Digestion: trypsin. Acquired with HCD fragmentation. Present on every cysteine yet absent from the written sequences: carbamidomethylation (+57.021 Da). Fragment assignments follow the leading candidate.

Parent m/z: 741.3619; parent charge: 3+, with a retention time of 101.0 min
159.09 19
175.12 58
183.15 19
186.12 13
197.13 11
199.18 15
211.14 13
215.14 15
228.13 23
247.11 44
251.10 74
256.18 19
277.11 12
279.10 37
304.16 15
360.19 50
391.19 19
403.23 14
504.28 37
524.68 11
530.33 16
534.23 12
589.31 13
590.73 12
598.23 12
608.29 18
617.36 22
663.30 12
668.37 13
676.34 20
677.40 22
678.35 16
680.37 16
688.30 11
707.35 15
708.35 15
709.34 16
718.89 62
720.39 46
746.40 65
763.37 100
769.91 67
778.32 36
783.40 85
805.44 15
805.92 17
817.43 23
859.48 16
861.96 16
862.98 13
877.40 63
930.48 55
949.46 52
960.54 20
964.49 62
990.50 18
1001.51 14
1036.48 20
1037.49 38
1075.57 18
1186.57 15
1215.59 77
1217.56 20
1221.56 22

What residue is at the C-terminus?
Arginine [R].

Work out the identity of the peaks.
| m/z | ion |
|---|---|
| 175.12 | y1 |
| 304.16 | y2 |
| 403.23 | y3 |
| 589.31 | y4 |
| 676.34 | y5 |
| 763.37 | y6 |
| 949.46 | y7 |
| 1036.48 | y8 |
| 1221.56 | y10 |
| 256.18 | b2 |
| 668.37 | b6 |
| 783.40 | b7 |
| 930.48 | b8 |
| 1001.51 | b9 |
| 1186.57 | b11 |
| 159.09 | imm(W) |

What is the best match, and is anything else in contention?
RVPSLDDFAGQSWSSWVER, confident, 99%

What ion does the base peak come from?
m/z 763.37 is assigned as y6, that is, the last 6 residues (SSWVER), charge 1+.